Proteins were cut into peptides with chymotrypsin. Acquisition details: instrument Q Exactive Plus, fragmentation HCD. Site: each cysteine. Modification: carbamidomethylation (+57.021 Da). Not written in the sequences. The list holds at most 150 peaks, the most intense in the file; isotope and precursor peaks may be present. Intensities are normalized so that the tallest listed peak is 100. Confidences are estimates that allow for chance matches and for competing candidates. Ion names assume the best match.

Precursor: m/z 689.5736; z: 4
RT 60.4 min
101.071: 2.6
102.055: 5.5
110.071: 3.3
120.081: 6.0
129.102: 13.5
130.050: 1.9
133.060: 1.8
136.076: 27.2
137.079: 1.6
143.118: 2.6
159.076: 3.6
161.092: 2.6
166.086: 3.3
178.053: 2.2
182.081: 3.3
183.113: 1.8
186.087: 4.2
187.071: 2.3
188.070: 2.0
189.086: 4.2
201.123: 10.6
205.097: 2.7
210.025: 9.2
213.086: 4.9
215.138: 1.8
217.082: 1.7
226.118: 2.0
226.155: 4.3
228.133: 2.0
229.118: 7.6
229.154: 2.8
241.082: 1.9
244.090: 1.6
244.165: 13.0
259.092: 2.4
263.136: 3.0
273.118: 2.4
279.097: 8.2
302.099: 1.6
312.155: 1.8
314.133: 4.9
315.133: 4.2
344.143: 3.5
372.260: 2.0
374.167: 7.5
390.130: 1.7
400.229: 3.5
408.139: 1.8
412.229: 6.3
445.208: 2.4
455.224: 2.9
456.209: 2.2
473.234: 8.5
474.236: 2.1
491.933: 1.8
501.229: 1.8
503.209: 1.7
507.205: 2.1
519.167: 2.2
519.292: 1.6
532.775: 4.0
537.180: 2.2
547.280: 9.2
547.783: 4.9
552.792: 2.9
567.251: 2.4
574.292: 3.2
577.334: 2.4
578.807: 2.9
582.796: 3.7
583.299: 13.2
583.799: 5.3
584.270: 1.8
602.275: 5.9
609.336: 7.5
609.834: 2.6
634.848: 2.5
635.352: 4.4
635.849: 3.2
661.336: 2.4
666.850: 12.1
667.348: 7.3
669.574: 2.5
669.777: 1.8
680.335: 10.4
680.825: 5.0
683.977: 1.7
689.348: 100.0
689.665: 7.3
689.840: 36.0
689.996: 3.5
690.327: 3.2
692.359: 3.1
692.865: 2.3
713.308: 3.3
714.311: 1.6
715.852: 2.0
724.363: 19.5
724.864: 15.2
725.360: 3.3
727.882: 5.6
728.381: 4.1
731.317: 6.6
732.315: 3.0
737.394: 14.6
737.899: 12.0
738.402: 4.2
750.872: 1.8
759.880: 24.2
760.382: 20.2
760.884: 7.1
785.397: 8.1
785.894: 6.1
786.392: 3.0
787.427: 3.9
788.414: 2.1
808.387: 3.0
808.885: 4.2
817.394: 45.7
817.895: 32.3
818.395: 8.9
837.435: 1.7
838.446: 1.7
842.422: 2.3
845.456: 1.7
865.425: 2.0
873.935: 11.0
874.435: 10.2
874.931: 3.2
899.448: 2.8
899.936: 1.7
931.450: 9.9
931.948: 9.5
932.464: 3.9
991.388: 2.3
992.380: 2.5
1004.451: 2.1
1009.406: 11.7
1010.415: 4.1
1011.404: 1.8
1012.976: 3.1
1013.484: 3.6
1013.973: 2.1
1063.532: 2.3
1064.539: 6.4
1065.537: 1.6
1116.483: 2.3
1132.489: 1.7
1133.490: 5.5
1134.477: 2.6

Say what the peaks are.
101.07 → immonium Q
102.06 → immonium E
129.10 → y1-H2O
136.08 → immonium Y
137.08 → immonium Y 13C
159.08 → internal DA-CO
161.09 → a2
186.09 → internal GQ
187.07 → internal DA
189.09 → b2
201.12 → internal VE-CO
226.16 → y2-H2O
228.13 → internal QV
229.12 → internal VE
241.08 → internal EE-H2O
244.17 → y2
259.09 → internal EE
273.12 → internal SGQ
279.10 → internal YD
302.10 → internal DAD
344.14 → internal DLD
372.26 → y3
374.17 → b4
390.13 → internal EYD-H2O
408.14 → internal EYD
455.22 → b5-H2O
456.21 → b5-NH3
473.23 → b5
474.24 → b5 13C
507.21 → internal YDLD
519.29 → y4
537.18 → internal EEYD
552.79 → y9^2
577.33 → y10-CH4SO^2
584.27 → b6-H2O
602.28 → b6
609.34 → y10^2
609.83 → y10^2 13C
634.85 → y11-CH4SO^2
666.85 → y11^2
667.35 → y11^2 13C
692.36 → y12-CH4SO^2
692.87 → y12-CH4SO^2 13C
713.31 → b7-H2O
714.31 → b7-H2O 13C
715.85 → y12-NH3^2
724.36 → y12^2
724.86 → y12^2 13C
725.36 → y12^2 13C2
727.88 → y13-CH4SO^2
728.38 → y13-CH4SO^2 13C
731.32 → b7
732.32 → b7 13C
750.87 → y13-H2O^2
759.88 → y13^2
760.38 → y13^2 13C
760.88 → y13^2 13C2
785.40 → y14-CH4SO^2
785.89 → y14-CH4SO^2 13C
786.39 → y14-CH4SO^2 13C2
808.39 → y14-H2O^2
808.89 → y14-NH3^2
817.39 → y14^2
817.90 → y14^2 13C
818.40 → y14^2 13C2
865.43 → y15-NH3^2
873.94 → y15^2
874.44 → y15^2 13C
874.93 → y15^2 13C2
899.45 → y16-CH4SO^2
931.45 → y16^2
931.95 → y16^2 13C
992.38 → b9-NH3
1009.41 → b9
1010.42 → b9 13C
1012.98 → y17^2
1013.48 → y17^2 13C

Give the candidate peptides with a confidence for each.
TSGQVEEYDLDADDINSRVEM[Oxidation]KPK
Assignment confidence: firm
Next best: none

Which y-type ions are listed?
y2, y3, y4, y9, y10, y11, y12, y13, y14, y15, y16 and y17.